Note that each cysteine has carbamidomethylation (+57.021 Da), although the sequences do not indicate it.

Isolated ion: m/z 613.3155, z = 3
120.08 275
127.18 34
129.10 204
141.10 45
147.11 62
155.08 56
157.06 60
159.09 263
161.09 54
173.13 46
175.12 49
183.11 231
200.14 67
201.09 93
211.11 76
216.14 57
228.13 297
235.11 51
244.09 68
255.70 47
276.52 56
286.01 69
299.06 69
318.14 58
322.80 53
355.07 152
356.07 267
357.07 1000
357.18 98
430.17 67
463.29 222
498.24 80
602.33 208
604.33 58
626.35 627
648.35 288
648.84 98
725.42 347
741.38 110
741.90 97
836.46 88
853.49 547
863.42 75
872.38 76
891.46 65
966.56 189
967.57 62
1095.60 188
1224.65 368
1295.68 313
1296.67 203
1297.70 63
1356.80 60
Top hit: LNEWAEELQVYSTKK
Est. probability: 0.99
Formula: C83H128N20O27
Calculated mass: 1836.9258 Da
Cleavages seen: 11 of 14
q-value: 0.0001
Protein: Ras-related protein Rab-18A (LOC113496589, A0A7E5VTR7)
Residues: 100-114
Order not shown by the fragments: L1-N2, S12-K14
Peak identities:
626.35 y5
853.49 y7
1224.65 y10
725.42 y6
1295.68 y11
228.13 b2
648.35 y11^2
159.09 imm(W)
463.29 y4
129.10 y1-H2O
966.56 y8
1095.60 y9
741.38 y12^2
357.18 b3
201.09 int AE
836.46 y7-NH3
211.11 b2-NH3
872.38 b7
244.09 int NE
200.14 a2
430.17 int NEW
147.11 y1

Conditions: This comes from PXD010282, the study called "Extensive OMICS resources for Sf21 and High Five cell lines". The study's record names Spodoptera frugiperda and Trichoplusia ni. Sample details: strain: High Five; material: cells; extract: tryptic peptides, high pH reversed-phase prefractionated; method: MaxQuant Andromeda peak list, HCD FTMS. Protease for the digest: trypsin. Charge deconvolution was applied to those fragments whose charge was readable.